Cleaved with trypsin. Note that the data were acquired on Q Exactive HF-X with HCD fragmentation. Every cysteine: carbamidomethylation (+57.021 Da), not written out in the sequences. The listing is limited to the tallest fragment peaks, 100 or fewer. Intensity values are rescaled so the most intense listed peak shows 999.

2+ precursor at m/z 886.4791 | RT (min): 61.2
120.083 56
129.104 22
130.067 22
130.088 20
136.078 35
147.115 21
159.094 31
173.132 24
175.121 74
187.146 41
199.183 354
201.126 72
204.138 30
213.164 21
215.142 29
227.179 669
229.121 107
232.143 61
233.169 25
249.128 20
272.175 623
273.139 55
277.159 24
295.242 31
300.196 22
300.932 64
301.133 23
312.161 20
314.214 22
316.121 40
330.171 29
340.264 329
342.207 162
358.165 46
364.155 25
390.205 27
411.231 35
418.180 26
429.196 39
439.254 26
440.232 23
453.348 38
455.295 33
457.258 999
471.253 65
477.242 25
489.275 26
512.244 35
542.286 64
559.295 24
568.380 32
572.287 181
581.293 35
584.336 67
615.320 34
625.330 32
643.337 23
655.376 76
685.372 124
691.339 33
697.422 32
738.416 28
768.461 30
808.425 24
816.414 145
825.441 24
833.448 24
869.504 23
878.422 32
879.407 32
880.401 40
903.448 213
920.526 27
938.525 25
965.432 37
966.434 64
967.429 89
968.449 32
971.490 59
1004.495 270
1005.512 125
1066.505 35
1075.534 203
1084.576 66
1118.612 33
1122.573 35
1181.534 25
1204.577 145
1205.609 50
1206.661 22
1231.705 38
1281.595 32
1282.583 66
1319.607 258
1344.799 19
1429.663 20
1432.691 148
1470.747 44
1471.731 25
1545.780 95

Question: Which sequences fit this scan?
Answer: IIILDEATSMLDPQGR
Match probability: 0.99

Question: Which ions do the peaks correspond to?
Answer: 457.26 y4, 227.18 b2, 199.18 a2, 340.26 b3, 1004.50 y9, 1319.61 y12, 903.45 y8, 1075.53 y10, 572.29 y5, 342.21 ILD internal, 1432.69 y13, 1204.58 y11, 816.41 y7, 685.37 y6, 229.12 LD internal, 1545.78 y14, 175.12 y1, 201.13 LD-CO internal, 471.25 ILDE internal, 232.14 y2, 358.17 LDE internal, 316.12 DEA internal, 453.35 b4, 455.30 IILD internal, 697.42 b6, 568.38 b5, 768.46 b7, 938.53 b9-H2O, 440.23 y4-NH3, 869.50 b8

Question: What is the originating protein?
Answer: Energy-coupling factor ABC transporter ATP-binding protein (CKN69_03785, A0A4R9CL19, Carnobacterium divergens), residues 161 to 176 (shared; other genes: 1).

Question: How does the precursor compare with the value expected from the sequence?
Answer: Calculated m/z 886.4666 implies an error of +14.1 ppm.

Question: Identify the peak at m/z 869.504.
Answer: m/z 869.504 is identified as b8, representing the first 8 residues (IIILDEAT), charge 1+.

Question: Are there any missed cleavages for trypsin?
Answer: No missed cleavages.